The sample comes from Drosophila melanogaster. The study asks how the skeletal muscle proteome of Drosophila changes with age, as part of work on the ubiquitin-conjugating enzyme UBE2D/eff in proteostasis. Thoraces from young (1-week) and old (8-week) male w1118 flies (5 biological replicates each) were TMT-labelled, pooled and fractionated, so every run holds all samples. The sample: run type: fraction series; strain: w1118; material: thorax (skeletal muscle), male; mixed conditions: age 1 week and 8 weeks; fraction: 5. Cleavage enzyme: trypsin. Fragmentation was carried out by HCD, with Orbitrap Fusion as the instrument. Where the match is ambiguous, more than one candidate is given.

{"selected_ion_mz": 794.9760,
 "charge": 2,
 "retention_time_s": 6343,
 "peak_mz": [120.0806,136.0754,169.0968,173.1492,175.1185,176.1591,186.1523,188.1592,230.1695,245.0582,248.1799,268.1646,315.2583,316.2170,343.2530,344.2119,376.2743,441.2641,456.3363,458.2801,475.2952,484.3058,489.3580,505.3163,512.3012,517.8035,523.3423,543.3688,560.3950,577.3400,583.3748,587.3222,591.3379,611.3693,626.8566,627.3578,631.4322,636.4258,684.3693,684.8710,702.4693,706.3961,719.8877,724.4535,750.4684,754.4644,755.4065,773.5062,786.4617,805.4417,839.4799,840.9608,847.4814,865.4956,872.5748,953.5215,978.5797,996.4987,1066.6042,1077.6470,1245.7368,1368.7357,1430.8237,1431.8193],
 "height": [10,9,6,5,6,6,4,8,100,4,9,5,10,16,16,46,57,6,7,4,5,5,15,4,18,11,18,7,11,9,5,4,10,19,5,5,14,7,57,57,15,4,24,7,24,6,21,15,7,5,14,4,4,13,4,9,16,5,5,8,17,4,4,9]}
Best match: [TMT6plex]-NPAVLDNLFK[TMT6plex]
P(correct): 99%
Calculated monoisotopic mass: 1587.9390 Da | Cleavages seen: 9 of 9 | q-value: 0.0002 | Protein: RNA polymerase II-associated protein 3 (spag, Q86PC1) | Organism: Drosophila melanogaster | Residues whose order the peaks leave open: none
Identified fragments: 120.0806 is Imm-F; 230.1695 is whole tag; 268.1646 is PAV internal; 316.2170 is a(1); 344.2119 is b(1); 376.2743 is y(1); 441.2641 is b(2); 484.3058 is a(3); 512.3012 is b(3); 523.3423 is y(2); 583.3748 is a(4); 611.3693 is b(4); 636.4258 is y(3); 724.4535 is b(5); 750.4684 is y(4); 786.4617 is prec-NH3++; 839.4799 is b(6); 847.4814 is y(5)-H2O; 865.4956 is y(5); 953.5215 is b(7); 978.5797 is y(6); 1066.6042 is b(8); 1077.6470 is y(7); 1245.7368 is y(9)